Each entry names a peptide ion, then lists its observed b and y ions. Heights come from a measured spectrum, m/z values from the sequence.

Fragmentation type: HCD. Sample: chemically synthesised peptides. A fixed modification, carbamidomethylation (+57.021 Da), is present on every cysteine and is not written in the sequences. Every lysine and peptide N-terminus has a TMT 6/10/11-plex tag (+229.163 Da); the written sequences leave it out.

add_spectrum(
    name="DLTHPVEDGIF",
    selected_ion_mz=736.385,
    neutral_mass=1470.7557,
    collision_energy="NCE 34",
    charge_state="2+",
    peak_list=[(597.304, 100, "b9(2+)"), (696.388, 86, "b4"), (559.329, 48, "b3"), (568.793, 46, "b8(2+)"), (446.758, 40, "b6(2+)"), (511.279, 30, "b7(2+)"), (397.224, 17, "b5(2+)"), (345.197, 13, "b1"), (458.281, 11, "b2"), (653.846, 9, "b10(2+)"), (166.086, 5, "y1"), (776.383, 4, "y7"), (892.509, 4, "b6"), (279.170, 3, "y2"), (1193.600, 2, "b9")]
)

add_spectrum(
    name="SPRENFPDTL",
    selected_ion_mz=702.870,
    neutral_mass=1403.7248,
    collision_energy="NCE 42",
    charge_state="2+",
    peak_list=[(586.799, 100, "b8(2+)"), (317.202, 59, "b1"), (407.224, 33, "b5(2+)"), (233.150, 27, "y2"), (445.229, 17, "y4"), (529.285, 15, "b7(2+)"), (813.442, 12, "b5"), (132.102, 11, "y1"), (480.759, 10, "b6(2+)"), (1088.537, 8, "y9"), (570.356, 6, "b3"), (637.322, 6, "b9(2+)"), (699.399, 6, "b4"), (960.510, 6, "b6"), (1172.590, 6, "b8"), (348.177, 4, "y3")]
)

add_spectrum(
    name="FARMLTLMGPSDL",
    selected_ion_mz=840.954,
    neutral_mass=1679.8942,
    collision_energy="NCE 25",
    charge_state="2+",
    peak_list=[(775.407, 100, "b12(2+)"), (488.235, 21, "y5"), (431.214, 15, "y4"), (1193.674, 15, "b8"), (625.851, 13, "b9(2+)"), (717.894, 12, "b11(2+)"), (597.340, 10, "b8(2+)"), (619.276, 10, "y6"), (1062.633, 10, "b7"), (1250.695, 8, "b9"), (848.501, 7, "b5"), (531.820, 5, "b7(2+)"), (949.549, 4, "b6"), (377.239, 3, "b1"), (674.378, 3, "b10(2+)"), (732.360, 3, "y7"), (735.417, 3, "b4"), (475.278, 2, "b6(2+)"), (833.407, 2, "y8"), (247.129, 1, "y2"), (448.276, 1, "b2")]
)